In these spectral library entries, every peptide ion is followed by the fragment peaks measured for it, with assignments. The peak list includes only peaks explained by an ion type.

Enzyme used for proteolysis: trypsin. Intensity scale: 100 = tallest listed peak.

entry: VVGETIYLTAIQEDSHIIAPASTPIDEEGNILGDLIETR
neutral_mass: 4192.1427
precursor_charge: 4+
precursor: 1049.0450
mz  Relative intensity (%)  assignment
326.171  6  internal PID
385.209  2  b4
387.192  3  y3-H2O
405.209  23  y3
414.233  1  internal TAIQ
455.214  6  internal PIDE
518.292  8  y4
581.330  5  b6-H2O
584.255  6  internal PIDEE
599.341  8  b6
631.380  15  y5
744.394  2  b7-H2O
746.407  10  y6
762.401  4  b7
803.426  76  y7
875.481  2  b8
892.459  3  y16^2
916.511  100  y8
926.483  2  b17-H2O^2
1029.588  19  y9
1143.627  8  y10
1200.670  15  y11
1329.705  7  y12
1458.749  5  y13
1573.791  4  y14
1783.900  6  y16
1983.037  10  b18
2054.066  6  b19
Probability correct: 0.99